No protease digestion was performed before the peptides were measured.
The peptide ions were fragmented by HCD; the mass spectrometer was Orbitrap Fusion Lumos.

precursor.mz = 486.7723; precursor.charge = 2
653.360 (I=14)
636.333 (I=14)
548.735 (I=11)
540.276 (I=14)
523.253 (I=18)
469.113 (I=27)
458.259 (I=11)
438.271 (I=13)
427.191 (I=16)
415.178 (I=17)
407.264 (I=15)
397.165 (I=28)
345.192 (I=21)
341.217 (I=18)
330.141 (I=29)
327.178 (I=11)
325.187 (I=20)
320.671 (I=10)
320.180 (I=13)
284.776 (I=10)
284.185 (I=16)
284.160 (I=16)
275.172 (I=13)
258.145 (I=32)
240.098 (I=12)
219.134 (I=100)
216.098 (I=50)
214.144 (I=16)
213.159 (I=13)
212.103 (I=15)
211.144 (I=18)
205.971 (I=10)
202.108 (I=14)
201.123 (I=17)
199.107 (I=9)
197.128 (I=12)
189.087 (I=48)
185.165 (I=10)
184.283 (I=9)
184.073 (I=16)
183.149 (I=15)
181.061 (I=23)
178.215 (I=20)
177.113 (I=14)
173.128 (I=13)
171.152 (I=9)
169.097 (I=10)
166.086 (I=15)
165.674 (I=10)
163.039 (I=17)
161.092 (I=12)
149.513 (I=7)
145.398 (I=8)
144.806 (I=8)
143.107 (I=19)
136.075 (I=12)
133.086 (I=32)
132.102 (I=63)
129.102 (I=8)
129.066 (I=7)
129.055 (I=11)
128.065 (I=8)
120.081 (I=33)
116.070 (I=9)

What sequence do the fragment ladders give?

The precursor m/z of 486.7723 at charge 2+ translates to a neutral mass of 971.530 Da.

y ions, from the C-terminus, starting at water plus a proton (19.018):
y1 132.102: +113.084 = L/I
y2 219.134: +87.032 = S
y3 320.180: +101.046 = T
From the final y ion to the whole peptide (MH+): 652.36 = an open gap

Stepping through the b ions from the N-terminus, beginning from a proton (1.007):
b2 216.098: +215.091 = a gap (could be N + T, or Q + S, in either order)
b3 330.141: +114.043 = N
b4 427.191: +97.050 = P
b5 540.276: +113.085 = L/I
b6 653.360: +113.084 = L/I
Last b ion to MH+ minus water: 301.17 = an open gap

That gives [215.091]NPLLTSL; these steps do not settle the rest. L stands for leucine or isoleucine, which have the same mass.

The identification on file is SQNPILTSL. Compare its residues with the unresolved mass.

215.091 Da is SQ, whose residues add up to 215.091.
Whole peptide: calculated 971.529 Da, measured 971.530.

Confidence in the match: almost certain
Peak assignments:
- 219.134: y2
- 132.102: y1
- 216.098: b2
- 330.141: b3
- 325.187: int NPI
- 523.253: b5-NH3
- 201.123: y2-H2O
- 427.191: b4
- 540.276: b5
- 653.360: b6
- 636.333: b6-NH3
- 320.180: y3
- 438.271: int NPIL